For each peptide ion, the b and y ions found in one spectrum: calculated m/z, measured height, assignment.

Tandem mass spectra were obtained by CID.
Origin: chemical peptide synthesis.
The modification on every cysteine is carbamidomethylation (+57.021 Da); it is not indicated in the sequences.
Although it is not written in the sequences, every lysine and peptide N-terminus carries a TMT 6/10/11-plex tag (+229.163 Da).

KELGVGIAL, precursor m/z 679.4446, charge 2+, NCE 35
443.792   10 b4 2+
493.326   20 b5 2+
521.837   66 b6 2+
578.379   78 b7 2+
587.428   2 b1
613.897   100 b8 2+
642.419   6 y7
716.471   5 b2
829.555   4 b3
886.576   4 b4
985.645   5 b5
1042.666   5 b6
1155.750   2 b7

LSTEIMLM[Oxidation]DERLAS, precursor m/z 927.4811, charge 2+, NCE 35
343.254   9 b1
430.286   4 b2
446.272   12 y4
531.334   5 b3
575.315   100 y5
660.377   25 b4
662.318   5 y11 2+
690.342   5 y6
756.358   4 y13 2+
773.461   30 b5
782.899   21 b11 2+
837.377   5 y7
839.441   16 b12 2+
874.960   86 b13 2+
904.501   25 b6
950.461   5 y8
1017.585   27 b7
1081.502   9 y9
1164.621   5 b8
1194.586   11 y10
1279.648   50 b9
1323.628   5 y11
1408.690   5 b10
1424.676   4 y12
1511.708   9 y13

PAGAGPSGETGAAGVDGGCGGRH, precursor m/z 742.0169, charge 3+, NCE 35
350.651   41 y7 2+
369.199   6 y3
398.260   19 b2
408.164   12 y8 2+
426.221   22 y4
455.282   9 b3
457.698   3 y9 2+
486.209   41 y10 2+
521.728   19 y11 2+
526.319   41 b4
557.246   31 y12 2+
583.340   56 b5
585.757   9 y13 2+
586.251   31 y5
636.281   22 y14 2+
643.273   19 y6
680.393   41 b6
700.294   72 y7
729.313   28 y16 2+
767.425   25 b7
815.321   72 y8
821.355   16 y18 2+
824.446   22 b8
849.866   9 y19 2+
885.385   16 y20 2+
914.390   34 y9
953.489   41 b9
971.411   78 y10
1034.987   100 b22 2+
1042.448   41 y11
1054.537   16 b10
1111.558   12 b11
1113.485   6 y12
1170.507   19 y13
1182.595   16 b12
1253.632   16 b13
1271.555   3 y14
1310.654   9 b14
1524.749   16 b16

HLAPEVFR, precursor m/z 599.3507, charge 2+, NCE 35
175.119   8 y1
322.187   3 y2
324.705   1 b4 2+
367.229   59 b1
389.226   15 b5 2+
421.256   61 y3
438.761   11 b6 2+
480.313   53 b2
512.295   4 b7 2+
550.298   8 y4
551.350   78 b3
647.351   49 y5
648.403   13 b4
718.388   69 y6
777.446   57 b5
831.472   100 y7
876.514   26 b6
1023.582   25 b7

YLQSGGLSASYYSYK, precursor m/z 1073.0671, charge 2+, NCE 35
376.276   35 y1
393.234   48 b1
506.318   55 b2
539.339   38 y2
626.371   67 y3
634.376   75 b3
721.408   36 b4
778.430   27 b5
789.434   67 y4
820.412   2 y13 2+
835.451   64 b6
876.954   1 y14 2+
948.535   85 b7
952.498   47 y5
1035.567   58 b8
1039.530   89 y6
1106.604   31 b9
1110.567   57 y7
1193.636   35 b10
1197.599   100 y8
1310.683   21 y9
1356.700   19 b11
1367.704   29 y10
1424.726   64 y11
1511.758   80 y12
1519.763   36 b12
1606.795   19 b13
1639.817   39 y13
1752.901   38 y14
1769.858   11 b14

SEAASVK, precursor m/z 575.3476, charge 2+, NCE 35
317.202   25 b1
352.729   2 y5 2+
376.276   100 y1
417.250   3 y6 2+
446.245   93 b2
475.344   35 y2
517.282   62 b3
562.376   75 y3
588.319   50 b4
633.413   64 y4
675.351   48 b5
704.450   90 y5
774.419   34 b6
833.493   41 y6

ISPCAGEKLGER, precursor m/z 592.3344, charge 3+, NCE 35
175.119   8 y1
304.162   1 y2
343.254   28 b1
361.183   4 y3
416.266   37 y5 2+
430.286   27 b2
474.267   7 y4
480.787   2 y6 2+
509.298   8 y7 2+
527.339   1 b3
544.817   15 y8 2+
624.832   6 y9 2+
651.368   51 b8 2+
673.358   57 y10 2+
687.370   10 b4
707.910   41 b9 2+
716.874   100 y11 2+
736.421   16 b10 2+
758.407   7 b5
800.942   76 b11 2+
815.428   6 b6
831.525   4 y5
944.471   14 b7
960.568   1 y6
1017.589   2 y7
1088.626   2 y8
1345.710   2 y10